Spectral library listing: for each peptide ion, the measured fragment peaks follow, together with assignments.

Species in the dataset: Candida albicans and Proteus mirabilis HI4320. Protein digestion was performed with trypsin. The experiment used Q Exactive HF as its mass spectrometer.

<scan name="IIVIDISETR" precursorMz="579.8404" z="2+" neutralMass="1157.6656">
<mass_to_charge>120.081 129.102 130.087 134.627 136.076 143.118 146.891 147.113 149.263 158.093 169.133 171.115 175.119 185.165 187.144 199.180 201.123 213.087 215.140 217.003 227.176 229.118 276.167 299.550 302.821 605.322 720.352 789.355 833.434 932.493</mass_to_charge>
<rel_int>80 56 32 14 46 15 16 31 14 21 24 18 70 53 31 100 23 17 28 31 81 26 51 17 43 50 43 25 48 54</rel_int>
<assignment>"" "" "" "" "" "" "" "" "" "y1-NH3" "" "" "y1" "" "" "a2" "IS internal" "" "" "" "b2" "ID internal" "y2" "" "" "y5" "y6" "" "y7" "y8"</assignment>
</scan>
Assignment confidence: 99%

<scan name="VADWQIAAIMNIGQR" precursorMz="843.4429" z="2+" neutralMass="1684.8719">
<mass_to_charge>120.081 129.102 132.081 136.076 143.118 157.134 159.092 169.134 170.061 171.113 175.119 183.113 185.128 187.087 197.129 201.086 201.123 204.113 214.156 228.135 229.118 233.128 242.150 243.135 246.090 256.166 261.123 272.126 274.118 284.104 286.140 298.118 300.156 302.113 315.145 343.169 359.174 360.198 367.195 373.152 385.206 428.228 430.168 444.223 456.262 471.242 472.221 473.287 501.208 570.295 583.249 587.322 602.341 614.305 718.366 831.451 902.487 973.523 1044.521 1045.538 1086.610 1197.637 1214.668 1532.798</mass_to_charge>
<rel_int>10 13 9 13 12 13 89 8 14 21 35 6 17 9 9 8 7 12 10 6 8 9 8 12 8 15 10 6 34 10 43 24 7 26 47 8 7 30 5 11 6 8 20 19 6 5 10 9 9 8 6 15 7 8 40 33 56 100 17 15 57 10 19 6</rel_int>
<assignment>"" "" "" "" "a2" "IA-CO internal" "immonium W" "" "" "b2" "y1" "" "IA internal" "" "" "" "" "" "QI-CO internal" "NI internal" "" "" "QI internal" "" "MN internal" "IAA internal" "" "" "DW-CO internal" "" "b3" "" "" "DW internal" "WQ internal" "y3-NH3" "IMN internal" "y3" "" "ADW internal" "" "WQI internal" "" "a4" "y4-NH3" "" "b4" "y4" "ADWQ internal" "y5-NH3" "b5-NH3" "y5" "" "" "y6" "y7" "y8" "y9" "" "" "y10" "y11-NH3" "y11" ""</assignment>
</scan>
Assignment confidence: 99%